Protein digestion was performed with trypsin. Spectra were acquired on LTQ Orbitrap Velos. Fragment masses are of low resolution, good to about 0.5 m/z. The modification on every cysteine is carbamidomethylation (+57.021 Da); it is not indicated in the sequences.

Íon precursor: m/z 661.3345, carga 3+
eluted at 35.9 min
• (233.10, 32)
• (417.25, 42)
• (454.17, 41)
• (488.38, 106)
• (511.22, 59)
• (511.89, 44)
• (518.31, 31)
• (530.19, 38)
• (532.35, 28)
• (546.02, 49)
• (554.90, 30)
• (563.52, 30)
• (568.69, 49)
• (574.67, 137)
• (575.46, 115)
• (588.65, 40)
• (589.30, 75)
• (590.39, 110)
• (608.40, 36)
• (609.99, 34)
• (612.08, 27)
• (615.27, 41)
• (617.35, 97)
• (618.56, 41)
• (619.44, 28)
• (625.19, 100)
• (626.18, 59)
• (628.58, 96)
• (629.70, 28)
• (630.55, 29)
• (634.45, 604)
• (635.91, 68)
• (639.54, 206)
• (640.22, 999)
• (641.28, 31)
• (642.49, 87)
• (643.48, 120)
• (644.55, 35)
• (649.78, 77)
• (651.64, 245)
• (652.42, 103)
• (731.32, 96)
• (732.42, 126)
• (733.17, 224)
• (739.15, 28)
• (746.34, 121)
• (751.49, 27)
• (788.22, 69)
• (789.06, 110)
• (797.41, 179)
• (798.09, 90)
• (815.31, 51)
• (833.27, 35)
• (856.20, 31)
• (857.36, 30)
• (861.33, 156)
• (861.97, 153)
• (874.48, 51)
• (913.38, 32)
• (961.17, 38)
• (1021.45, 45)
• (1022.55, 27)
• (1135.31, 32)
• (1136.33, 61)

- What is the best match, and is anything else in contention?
  M(ox)LKEWEKFQEEAKNR
Confidence: 0.99

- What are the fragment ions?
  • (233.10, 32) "a2"
• (417.25, 42) "n/a"
• (454.17, 41) "n/a"
• (488.38, 106) "y4"
• (511.22, 59) "y8(2+)"
• (511.89, 44) "n/a"
• (518.31, 31) "b4"
• (530.19, 38) "n/a"
• (532.35, 28) "n/a"
• (546.02, 49) "n/a"
• (554.90, 30) "b8(2+)"
• (563.52, 30) "n/a"
• (568.69, 49) "n/a"
• (574.67, 137) "n/a"
• (575.46, 115) "n/a"
• (588.65, 40) "n/a"
• (589.30, 75) "n/a"
• (590.39, 110) "n/a"
• (608.40, 36) "n/a"
• (609.99, 34) "n/a"
• (612.08, 27) "n/a"
• (615.27, 41) "n/a"
• (617.35, 97) "y5"
• (618.56, 41) "n/a"
• (619.44, 28) "n/a"
• (625.19, 100) "n/a"
• (626.18, 59) "n/a"
• (628.58, 96) "n/a"
• (629.70, 28) "n/a"
• (630.55, 29) "n/a"
• (634.45, 604) "n/a"
• (635.91, 68) "n/a"
• (639.54, 206) "n/a"
• (640.22, 999) "y10(2+)"
• (641.28, 31) "n/a"
• (642.49, 87) "n/a"
• (643.48, 120) "n/a"
• (644.55, 35) "n/a"
• (649.78, 77) "n/a"
• (651.64, 245) "n/a"
• (652.42, 103) "n/a"
• (731.32, 96) "n/a"
• (732.42, 126) "n/a"
• (733.17, 224) "y11(2+)"
• (739.15, 28) "n/a"
• (746.34, 121) "y6"
• (751.49, 27) "n/a"
• (788.22, 69) "n/a"
• (789.06, 110) "n/a"
• (797.41, 179) "y12(2+)"
• (798.09, 90) "n/a"
• (815.31, 51) "b6-H2O"
• (833.27, 35) "b6"
• (856.20, 31) "n/a"
• (857.36, 30) "n/a"
• (861.33, 156) "y13(2+)"
• (861.97, 153) "n/a"
• (874.48, 51) "y7"
• (913.38, 32) "n/a"
• (961.17, 38) "n/a"
• (1021.45, 45) "y8"
• (1022.55, 27) "y8 13C"
• (1135.31, 32) "n/a"
• (1136.33, 61) "n/a"

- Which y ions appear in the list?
  y4, y5, y6, y7, y8, y10, y11, y12 and y13.